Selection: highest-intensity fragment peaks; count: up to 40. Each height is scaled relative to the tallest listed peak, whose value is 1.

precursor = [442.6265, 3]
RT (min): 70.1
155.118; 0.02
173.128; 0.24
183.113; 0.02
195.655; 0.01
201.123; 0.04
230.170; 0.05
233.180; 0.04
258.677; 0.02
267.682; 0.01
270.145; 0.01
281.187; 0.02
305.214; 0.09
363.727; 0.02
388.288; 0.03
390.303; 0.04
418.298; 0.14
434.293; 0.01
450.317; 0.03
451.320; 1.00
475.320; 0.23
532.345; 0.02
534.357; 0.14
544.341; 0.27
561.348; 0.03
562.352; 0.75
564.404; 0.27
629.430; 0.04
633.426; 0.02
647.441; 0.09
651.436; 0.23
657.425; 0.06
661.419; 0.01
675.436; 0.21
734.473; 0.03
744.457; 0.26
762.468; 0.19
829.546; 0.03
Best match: (tmtpro)-LGSLSLK(tmtpro)
ID confidence: strong, 90%
Also possible: (tmtpro)-LGSISLK(tmtpro) - very weak, 5%
These differ only by I and L, which have the same mass.
Matched intensity: 92% | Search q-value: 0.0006 | Measured neutral mass: 1324.858 Da
Assigned peaks for the first candidate: 451.320 y1; 562.352 b3; 544.341 b3-H2O; 564.404 y2; 744.457 b5-H2O; 173.128 internal SL-CO; 475.320 b2; 651.436 y3; 675.436 b4; 762.468 b5; 534.357 a3; 418.298 b1; 305.214 tag ion; 647.441 a4; 657.425 b4-H2O; 201.123 internal SL; 390.303 a1; 734.473 a5; 633.426 y3-H2O; 183.113 internal SL-H2O; 434.293 y1-NH3

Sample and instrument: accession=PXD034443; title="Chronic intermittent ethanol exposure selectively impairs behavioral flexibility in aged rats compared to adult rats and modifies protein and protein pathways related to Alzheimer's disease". Organism: Rattus norvegicus. Sample conditions: material: hippocampus; time: young adult (8 weeks old at start); tmt mix: ethanol gavage and water gavage rats; fraction: 22. The proteins underwent trypsin digestion. Source instrument: Q Exactive HF.